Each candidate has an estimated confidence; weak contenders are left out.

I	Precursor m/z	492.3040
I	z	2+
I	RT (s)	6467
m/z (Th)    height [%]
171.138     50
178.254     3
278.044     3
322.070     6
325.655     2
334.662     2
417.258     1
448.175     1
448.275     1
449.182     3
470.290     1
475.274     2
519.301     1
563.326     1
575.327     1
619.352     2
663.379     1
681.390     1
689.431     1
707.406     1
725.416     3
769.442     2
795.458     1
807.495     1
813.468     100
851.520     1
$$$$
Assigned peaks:
| m/z | ion |
|---|---|
| 417.258 | y3 |
| 470.290 | b4 |
| 663.379 | b6-H2O |
| 681.390 | b6 |
Best candidate: LIKDPNKR
Posterior probability: 0.60

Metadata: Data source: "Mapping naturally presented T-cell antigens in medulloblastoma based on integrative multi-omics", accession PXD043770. Origin (species): Homo sapiens. The sample: material: brain tumor tissue; clinical group: medulloblastoma; extract: HLA class I immunoprecipitation (W6/32). The peptides went into the measurement without being digested by a protease. Precursors were fragmented using CID; instrument: Orbitrap Fusion Lumos.